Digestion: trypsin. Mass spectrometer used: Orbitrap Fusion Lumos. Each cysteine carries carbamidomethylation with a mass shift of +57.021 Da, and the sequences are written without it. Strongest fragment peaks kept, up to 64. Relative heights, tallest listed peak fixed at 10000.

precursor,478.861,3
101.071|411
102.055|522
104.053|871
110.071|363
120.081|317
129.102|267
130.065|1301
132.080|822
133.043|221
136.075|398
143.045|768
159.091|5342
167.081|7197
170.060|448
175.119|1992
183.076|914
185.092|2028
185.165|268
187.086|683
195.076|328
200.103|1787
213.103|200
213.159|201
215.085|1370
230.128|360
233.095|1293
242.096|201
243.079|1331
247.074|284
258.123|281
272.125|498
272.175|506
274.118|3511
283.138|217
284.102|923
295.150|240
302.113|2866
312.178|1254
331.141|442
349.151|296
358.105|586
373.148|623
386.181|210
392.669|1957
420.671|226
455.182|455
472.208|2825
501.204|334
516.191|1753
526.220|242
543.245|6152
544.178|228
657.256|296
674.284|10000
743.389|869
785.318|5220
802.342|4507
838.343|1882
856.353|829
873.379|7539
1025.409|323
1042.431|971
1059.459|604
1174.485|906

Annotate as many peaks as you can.
mz,ion
175.119,y1 +R
312.178,y2 +H
472.208,y3 +C
543.245,y4 +A
272.125,y4^2
674.284,y5 +M
802.342,y6 +Q
873.379,y7 +A
1059.459,y8 +W
1174.485,y9 +D
295.150,y2-NH3
455.182,y3-NH3
526.220,y4-NH3
657.256,y5-NH3
785.318,y6-NH3
856.353,y7-NH3
1042.431,y8-NH3
243.079,b2-H2O
358.105,b3-H2O
102.055,a1
233.095,a2
200.103,int AQ
230.128,int WA-CO
247.074,int MD
258.123,int WA
274.118,int DW-CO
302.113,int DW
331.141,int AQM
373.148,int DWA
386.181,int WAQ
101.071,Imm-Q
104.053,Imm-M
110.071,Imm-H
133.043,Imm-C(cam)
159.091,Imm-W

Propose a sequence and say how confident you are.
1) EMDWAQMACHR - almost certain